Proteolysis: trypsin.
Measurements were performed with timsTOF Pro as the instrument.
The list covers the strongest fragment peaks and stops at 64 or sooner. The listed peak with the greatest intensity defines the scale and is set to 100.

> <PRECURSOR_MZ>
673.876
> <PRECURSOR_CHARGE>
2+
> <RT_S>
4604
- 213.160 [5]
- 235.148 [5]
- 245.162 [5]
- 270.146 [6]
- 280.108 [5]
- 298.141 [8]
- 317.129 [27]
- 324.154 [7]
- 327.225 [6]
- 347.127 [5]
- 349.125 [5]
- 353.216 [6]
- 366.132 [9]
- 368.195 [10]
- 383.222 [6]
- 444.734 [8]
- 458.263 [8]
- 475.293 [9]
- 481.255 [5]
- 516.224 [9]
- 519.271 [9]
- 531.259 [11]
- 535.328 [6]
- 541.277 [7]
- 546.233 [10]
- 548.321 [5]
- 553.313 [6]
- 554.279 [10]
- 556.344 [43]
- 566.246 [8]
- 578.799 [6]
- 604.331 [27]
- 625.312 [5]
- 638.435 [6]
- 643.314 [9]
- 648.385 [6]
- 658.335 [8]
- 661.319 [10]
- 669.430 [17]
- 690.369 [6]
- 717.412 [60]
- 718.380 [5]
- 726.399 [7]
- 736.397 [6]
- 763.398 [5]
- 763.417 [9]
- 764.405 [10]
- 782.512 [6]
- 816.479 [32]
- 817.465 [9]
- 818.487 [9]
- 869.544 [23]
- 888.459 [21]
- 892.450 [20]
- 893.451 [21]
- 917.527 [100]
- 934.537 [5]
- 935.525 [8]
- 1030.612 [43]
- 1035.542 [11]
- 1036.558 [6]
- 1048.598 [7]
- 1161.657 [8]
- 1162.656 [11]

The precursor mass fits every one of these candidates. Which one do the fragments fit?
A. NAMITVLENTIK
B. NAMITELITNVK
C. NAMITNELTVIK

NAMITVLENTIK, option A.

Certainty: very high, 99%
Annotation:
475.293 y4
604.331 y5
717.412 y6
816.479 y7
917.527 y8
1030.612 y9
1161.657 y10
317.129 b3
531.259 b5
458.263 y4-NH3
726.399 b7-NH3
213.160 int. VL
1162.656 y10 M+1